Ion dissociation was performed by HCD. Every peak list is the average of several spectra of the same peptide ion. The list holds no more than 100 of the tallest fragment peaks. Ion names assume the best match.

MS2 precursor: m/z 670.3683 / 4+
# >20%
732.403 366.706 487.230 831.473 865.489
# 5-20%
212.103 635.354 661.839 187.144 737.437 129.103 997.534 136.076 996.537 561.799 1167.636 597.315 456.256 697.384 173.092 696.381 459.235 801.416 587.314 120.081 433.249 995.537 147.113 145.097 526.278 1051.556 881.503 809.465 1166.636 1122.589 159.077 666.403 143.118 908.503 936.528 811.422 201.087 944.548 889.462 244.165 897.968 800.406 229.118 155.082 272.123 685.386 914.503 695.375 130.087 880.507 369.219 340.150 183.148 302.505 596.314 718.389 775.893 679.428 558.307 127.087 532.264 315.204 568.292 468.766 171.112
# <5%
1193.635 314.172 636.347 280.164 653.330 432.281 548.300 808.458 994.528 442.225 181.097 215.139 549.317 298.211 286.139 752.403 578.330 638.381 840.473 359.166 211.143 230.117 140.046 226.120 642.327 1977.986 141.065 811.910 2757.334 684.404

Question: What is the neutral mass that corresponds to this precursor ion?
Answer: In daltons, 2677.444, from (m/z − 1.00728) × 4.

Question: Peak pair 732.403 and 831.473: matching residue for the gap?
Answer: The residue matching the gap of 99.070 is valine (V), residue mass 99.068.

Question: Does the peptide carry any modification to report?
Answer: Negative.

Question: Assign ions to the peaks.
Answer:
ion	m/z
y8+	732.403
y8++	366.706
internal PGGFGA	487.230
y9+	831.473
b8+	865.489
internal PGG	212.103
y7+	635.354
b13++	661.839
b7+	737.437
y1-H2O+	129.103
b11++	561.799
b12++	597.315
b4+	456.256
internal AE-CO	173.092
F immonium	120.081
b8++	433.249
y1+	147.113
b10++	526.278
b10+	1051.556
b11+	1122.589
a2+	159.077
b6+	666.403
internal AV-CO	143.118
b9+	936.528
b16++	811.422
internal AE	201.087
y10+	944.548
internal LD	229.118
internal PG	155.082
internal AAE	272.123
y1-NH3+	130.087
b7++	369.219
internal PL-CO	183.148
b14++	718.389
b15++	775.893
internal PG-CO	127.087
b9++	468.766
internal AV	171.112
b12+	1193.635
internal AEL	314.172
y7+ iso1	636.347
b13-NH3++	653.330
internal ALI	298.211
y6+	578.330
internal PGGF	359.166
internal PL	211.143
b16++ iso1	811.910

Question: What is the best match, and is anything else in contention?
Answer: GEIRPLAQADAAELDALIVPGGFGAVK
Reliability: 0.99

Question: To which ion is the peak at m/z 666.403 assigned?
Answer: m/z 666.403 corresponds to b6+, i.e. the first 6 residues (GEIRPL), charge 1+.

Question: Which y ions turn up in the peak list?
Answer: y1, y6, y7, y8, y9 and y10.